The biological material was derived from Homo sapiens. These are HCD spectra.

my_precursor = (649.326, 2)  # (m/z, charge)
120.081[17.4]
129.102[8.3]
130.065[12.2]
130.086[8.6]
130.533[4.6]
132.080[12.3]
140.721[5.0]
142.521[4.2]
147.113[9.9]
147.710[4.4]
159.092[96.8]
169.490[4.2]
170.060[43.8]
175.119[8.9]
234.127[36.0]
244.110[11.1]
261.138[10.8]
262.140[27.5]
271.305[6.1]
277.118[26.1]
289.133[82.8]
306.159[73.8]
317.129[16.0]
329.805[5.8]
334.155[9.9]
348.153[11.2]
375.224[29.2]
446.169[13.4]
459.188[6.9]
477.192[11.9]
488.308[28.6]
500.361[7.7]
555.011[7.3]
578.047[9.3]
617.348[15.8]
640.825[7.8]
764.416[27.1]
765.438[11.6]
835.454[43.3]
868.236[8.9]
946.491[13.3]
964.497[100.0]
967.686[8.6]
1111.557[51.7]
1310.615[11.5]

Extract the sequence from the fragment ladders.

Precursor record: m/z 649.326 | charge 2+ | neutral mass 1296.637 Da.

y ladder from the C-terminus, baseline water + proton = 19.018:
y1 147.113: +128.095 = K
y2 262.140: +115.027 = D
y3 375.224: +113.084 = L/I
y4 488.308: +113.084 = L/I
y5 617.348: +129.040 = E
y6 764.416: +147.068 = F
y7 835.454: +71.038 = A
y8 964.497: +129.043 = E
y9 1111.557: +147.060 = F
MH+ minus the last y ion: 186.09 = W

Peptide: WFEAFEILDK | calculated mass: 1296.639 Da. These steps cannot tell L from I.

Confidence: 0.99
Ion assignments:
| m/z | ion |
|---|---|
| 120.081 | imm F |
| 129.102 | y1-H2O |
| 130.086 | y1-NH3 |
| 147.113 | y1 |
| 159.092 | imm W |
| 262.140 | y2 |
| 277.118 | int FE |
| 306.159 | a2 |
| 334.155 | b2 |
| 348.153 | int FEA |
| 375.224 | y3 |
| 488.308 | y4 |
| 617.348 | y5 |
| 764.416 | y6 |
| 835.454 | y7 |
| 946.491 | y8-H2O |
| 964.497 | y8 |
| 1111.557 | y9 |